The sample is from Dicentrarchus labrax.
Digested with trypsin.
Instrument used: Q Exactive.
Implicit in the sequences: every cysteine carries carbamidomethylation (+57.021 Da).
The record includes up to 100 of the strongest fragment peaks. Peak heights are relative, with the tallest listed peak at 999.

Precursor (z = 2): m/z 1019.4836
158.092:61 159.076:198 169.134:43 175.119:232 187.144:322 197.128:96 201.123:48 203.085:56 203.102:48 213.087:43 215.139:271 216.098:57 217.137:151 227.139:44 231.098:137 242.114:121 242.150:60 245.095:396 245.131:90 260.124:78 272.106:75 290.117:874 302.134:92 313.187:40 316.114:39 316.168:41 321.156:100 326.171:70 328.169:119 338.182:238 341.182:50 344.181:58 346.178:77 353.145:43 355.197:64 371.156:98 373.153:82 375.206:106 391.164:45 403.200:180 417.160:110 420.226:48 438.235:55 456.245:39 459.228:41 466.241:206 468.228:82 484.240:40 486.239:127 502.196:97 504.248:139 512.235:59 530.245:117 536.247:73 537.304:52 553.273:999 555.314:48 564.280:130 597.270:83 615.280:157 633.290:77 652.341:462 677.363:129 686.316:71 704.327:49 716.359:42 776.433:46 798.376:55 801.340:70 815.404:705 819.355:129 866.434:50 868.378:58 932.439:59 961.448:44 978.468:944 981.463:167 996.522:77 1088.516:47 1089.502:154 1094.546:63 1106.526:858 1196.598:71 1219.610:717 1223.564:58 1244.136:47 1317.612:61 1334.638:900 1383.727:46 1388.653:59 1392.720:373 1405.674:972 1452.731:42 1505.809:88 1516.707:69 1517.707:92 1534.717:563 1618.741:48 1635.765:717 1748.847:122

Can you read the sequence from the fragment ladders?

The neutral mass calculated from the precursor m/z 1019.4836 and charge 2+ is 2036.953 Da.

y ions: C-terminus first, starting mass water plus a proton (19.018):
y1 175.119: +156.101 = R
y2 338.182: +163.063 = Y
y3 466.241: +128.059 = Q
y4 553.273: +87.032 = S
y5 652.341: +99.068 = V
y6 815.404: +163.063 = Y
y7 978.468: +163.064 = Y
y8 1106.526: +128.058 = Q
y9 1219.610: +113.084 = L/I
y10 1334.638: +115.028 = D
y11 1405.674: +71.036 = A
y12 1534.717: +129.043 = E
y13 1635.765: +101.048 = T
y14 1748.847: +113.082 = L/I
Going from the last y ion to the whole peptide (MH+): 289.11 = a stretch of undetermined residues

Reading from the N-terminal end, the b series starts at a proton (1.007):
b2 159.076: +158.069 = possibly A + S, or G + T (order not shown)
b3 290.117: +131.041 = M
b4 403.200: +113.083 = L/I
b5 504.248: +101.048 = T
b6 633.290: +129.042 = E
b7 704.327: +71.037 = A
b8 819.355: +115.028 = D
b9 932.439: +113.084 = L/I
b11 1223.564: +291.125 = possibly Q + Y (order not shown)

Sequence with mass gaps: <158.069>MLTEADLQYYVSQYR. I and L are not distinguished.

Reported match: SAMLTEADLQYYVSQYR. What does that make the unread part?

Gap 158.069 -> SA (158.069)
Its calculated mass is 2036.951 Da, and the precursor gives 2036.953.

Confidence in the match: very high
Ions assigned: y(1)-NH3 = 158.092; b(2) = 159.076; y(1) = 175.119; int(LT-CO) = 187.144; int(LT-H2O) = 197.128; int(AM) = 203.085; int(TE-CO) = 203.102; int(TE-H2O) = 213.087; int(LT) = 215.139; int(SQ) = 216.098; int(ML-CO) = 217.137; int(TE) = 231.098; int(LQ) = 242.150; int(ML) = 245.131; b(3)-H2O = 272.106; b(3) = 290.117; int(TEA) = 302.134; int(EAD) = 316.114; int(AML) = 316.168; y(2)-NH3 = 321.156; int(LTE-H2O) = 326.171; int(MLT-H2O) = 328.169; y(2) = 338.182; int(LTE) = 344.181; int(MLT) = 346.178; a(4) = 375.206; b(4) = 403.200; int(TEAD) = 417.160; y(3) = 466.241; b(5)-H2O = 486.239; b(5) = 504.248; y(4)-NH3 = 536.247; y(4) = 553.273; b(6)-H2O = 615.280; b(6) = 633.290; y(5) = 652.341; b(7)-H2O = 686.316; b(7) = 704.327; y(6)-NH3 = 798.376; b(8)-H2O = 801.340; y(6) = 815.404; b(8) = 819.355; b(9) = 932.439; y(7)-NH3 = 961.448; y(7) = 978.468; y(8)-H2O = 1088.516; y(8)-NH3 = 1089.502; y(8) = 1106.526; y(9) = 1219.610; b(11) = 1223.564; y(10)-NH3 = 1317.612; y(10) = 1334.638; y(11)-NH3 = 1388.653; y(11) = 1405.674; y(12)-H2O = 1516.707; y(12)-H2O isotope = 1517.707; y(12) = 1534.717; y(13)-NH3 = 1618.741; y(13) = 1635.765; y(14) = 1748.847